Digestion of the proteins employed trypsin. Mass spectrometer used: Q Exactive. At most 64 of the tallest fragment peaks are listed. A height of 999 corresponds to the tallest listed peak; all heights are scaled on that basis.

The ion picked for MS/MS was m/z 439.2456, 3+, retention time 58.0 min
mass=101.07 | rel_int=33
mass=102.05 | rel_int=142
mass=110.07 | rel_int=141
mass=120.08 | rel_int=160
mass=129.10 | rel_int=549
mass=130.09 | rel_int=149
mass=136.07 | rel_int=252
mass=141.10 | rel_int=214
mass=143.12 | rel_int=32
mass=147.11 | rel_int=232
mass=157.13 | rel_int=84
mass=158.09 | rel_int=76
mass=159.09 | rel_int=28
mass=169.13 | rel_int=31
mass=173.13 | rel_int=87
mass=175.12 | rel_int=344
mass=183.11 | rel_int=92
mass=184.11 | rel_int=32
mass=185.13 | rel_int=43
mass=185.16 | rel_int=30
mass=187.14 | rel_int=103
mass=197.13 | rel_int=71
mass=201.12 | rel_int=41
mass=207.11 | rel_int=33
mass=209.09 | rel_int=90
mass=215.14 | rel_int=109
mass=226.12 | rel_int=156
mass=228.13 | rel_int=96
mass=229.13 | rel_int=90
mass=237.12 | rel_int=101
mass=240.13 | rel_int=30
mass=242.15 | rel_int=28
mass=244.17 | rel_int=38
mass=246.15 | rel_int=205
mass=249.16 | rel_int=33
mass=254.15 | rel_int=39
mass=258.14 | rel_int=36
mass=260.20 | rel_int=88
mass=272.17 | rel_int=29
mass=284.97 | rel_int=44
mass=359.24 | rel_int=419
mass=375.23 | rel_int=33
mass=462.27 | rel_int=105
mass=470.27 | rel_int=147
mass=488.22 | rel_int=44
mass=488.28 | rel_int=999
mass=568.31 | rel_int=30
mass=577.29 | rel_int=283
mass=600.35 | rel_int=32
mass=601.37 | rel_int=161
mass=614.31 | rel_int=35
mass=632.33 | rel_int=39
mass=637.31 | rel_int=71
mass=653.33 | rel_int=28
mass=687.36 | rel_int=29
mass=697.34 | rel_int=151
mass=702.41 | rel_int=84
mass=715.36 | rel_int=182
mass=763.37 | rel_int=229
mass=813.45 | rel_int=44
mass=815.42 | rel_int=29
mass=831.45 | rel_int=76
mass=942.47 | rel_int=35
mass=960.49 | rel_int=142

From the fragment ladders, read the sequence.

Precursor m/z 439.2456, charge 3+, neutral mass 1314.715 Da.

Reading the y ions from the C-terminus, with water plus a proton (19.018) as the start:
y1 175.12: +156.10 = R
y2 246.15: +71.03 = A
y3 359.24: +113.09 = L/I
y4 488.28: +129.04 = E
y5 601.37: +113.09 = L/I
y6 702.41: +101.04 = T
y7 831.45: +129.04 = E
y8 960.49: +129.04 = E
Whole peptide (MH+) minus the last y ion: 355.23 = a gap (residues unknown)

b series, reading in from the N-terminus, initial value a proton (1.007):
b2 228.13: +227.12 = a gap that fits A + R, or L/I + N, or Q + V (order open)
b? 614.31: +386.18 = a gap (residues unknown)
b? 715.36: +101.05 = T

Given the precursor mass, the b ion at 228.13 and the y ion at 960.49 break bonds that are 128.11 apart: K

What the steps support is (227.12 Da)KEETLELAR; they leave the rest open. Mass does not tell L from I, so L stands for either.

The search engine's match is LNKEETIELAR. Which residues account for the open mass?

- LN: calculated 227.127, observed 227.12
Peptide mass: 1314.714 Da (calculated).

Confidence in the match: 99%
Ion assignments:
ion	m/z
immonium E	102.05
int(LA-CO)	157.13
y1-NH3	158.09
y1	175.12
int(LA)	185.13
int(TI-CO)	187.14
int(TI-H2O)	197.13
int(TI)	215.14
b2	228.13
y2-NH3	229.13
int(KE-H2O)	240.13
y2	246.15
int(KE)	258.14
y3	359.24
y4-H2O	470.27
y4	488.28
y5	601.37
b5	614.31
a6	687.36
b6-H2O	697.34
y6	702.41
b6	715.36
y7-H2O	813.45
y7	831.45
y8	960.49